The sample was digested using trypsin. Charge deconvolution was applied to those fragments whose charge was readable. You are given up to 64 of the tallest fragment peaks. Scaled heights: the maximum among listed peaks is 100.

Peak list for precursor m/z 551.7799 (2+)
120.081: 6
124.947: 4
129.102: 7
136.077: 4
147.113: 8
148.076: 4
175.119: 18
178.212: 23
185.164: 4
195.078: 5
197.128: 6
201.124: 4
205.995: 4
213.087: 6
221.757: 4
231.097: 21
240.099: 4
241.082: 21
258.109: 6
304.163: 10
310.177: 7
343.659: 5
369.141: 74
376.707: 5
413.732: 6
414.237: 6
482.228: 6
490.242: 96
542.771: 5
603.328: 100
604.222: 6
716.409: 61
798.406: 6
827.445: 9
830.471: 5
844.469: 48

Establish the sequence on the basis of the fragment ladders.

Precursor record: m/z 551.7799 | charge 2+ | neutral mass 1101.545 Da.

y series | from C-terminus | start H2O + H+ (19.018):
y1 175.119: +156.101 = R
y2 304.163: +129.044 = E
y3 490.242: +186.079 = W
y4 603.328: +113.086 = L/I
y5 716.409: +113.081 = L/I
y6 844.469: +128.060 = Q
MH+ exceeds the last y ion by 258.08, corresponding to tentatively E + E

Partial sequence: {258.08}QLLWER. Read L as L or I.

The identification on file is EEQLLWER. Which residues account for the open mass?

EE weighs 258.085, for the gap of 258.08.
Its calculated mass is 1101.545 Da, and the precursor gives 1101.545.

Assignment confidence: 99%
Fragment ions: 175.119 is y1; 304.163 is y2; 490.242 is y3; 603.328 is y4; 716.409 is y5; 844.469 is y6; 827.445 is y6-NH3; 413.732 is y6-H2O++; 241.082 is b2-H2O; 369.141 is b3-H2O; 482.228 is b4-H2O; 231.097 is a2; 542.771 is parent-H2O++; 240.099 is internal EQ-H2O; 258.109 is internal EQ; 414.237 is y6-H2O++ isotope